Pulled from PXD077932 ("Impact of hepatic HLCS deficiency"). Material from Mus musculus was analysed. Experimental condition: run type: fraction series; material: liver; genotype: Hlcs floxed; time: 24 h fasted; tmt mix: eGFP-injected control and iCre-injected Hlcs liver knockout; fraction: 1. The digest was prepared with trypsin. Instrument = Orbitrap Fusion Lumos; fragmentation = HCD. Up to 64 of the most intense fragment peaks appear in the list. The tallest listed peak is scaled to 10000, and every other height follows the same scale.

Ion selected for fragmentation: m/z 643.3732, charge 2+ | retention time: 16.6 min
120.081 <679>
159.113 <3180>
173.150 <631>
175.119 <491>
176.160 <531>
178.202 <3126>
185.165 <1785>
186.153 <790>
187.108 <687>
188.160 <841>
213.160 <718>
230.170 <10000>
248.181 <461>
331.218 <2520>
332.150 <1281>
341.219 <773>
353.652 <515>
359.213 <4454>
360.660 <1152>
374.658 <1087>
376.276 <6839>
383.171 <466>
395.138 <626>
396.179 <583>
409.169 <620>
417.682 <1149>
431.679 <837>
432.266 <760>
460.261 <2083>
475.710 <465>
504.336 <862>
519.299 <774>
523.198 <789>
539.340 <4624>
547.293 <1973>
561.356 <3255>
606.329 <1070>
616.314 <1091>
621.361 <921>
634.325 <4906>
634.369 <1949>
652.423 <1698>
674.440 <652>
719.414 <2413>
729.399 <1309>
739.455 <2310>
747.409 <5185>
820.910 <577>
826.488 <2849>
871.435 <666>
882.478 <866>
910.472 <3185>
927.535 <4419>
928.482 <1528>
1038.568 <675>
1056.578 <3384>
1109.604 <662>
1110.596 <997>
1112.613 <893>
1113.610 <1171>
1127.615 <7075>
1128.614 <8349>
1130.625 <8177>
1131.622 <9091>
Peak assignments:
376.276	y1
539.340	y2
652.423	y3
739.455	y4
826.488	y5
927.535	y6
359.213	b1
460.261	b2
547.293	b3
634.325	b4
747.409	b5
910.472	b6
616.314	b4-H2O
729.399	b5-H2O
331.218	a1
432.266	a2
519.299	a3
606.329	a4
719.414	a5
882.478	a6
634.369	prec-H2O++
230.170	intact tag
What it could be:
1. (tmt)-ETSSLYK(tmt): 99%
Molecular formula: C52[13C]8H98N10[15N]2O18
Precursor error: -1.0 ppm
Explained intensity: 48%
Source protein: Protein NipSnap homolog 2 (Nipsnap2, O55126)
Taxon: Mus musculus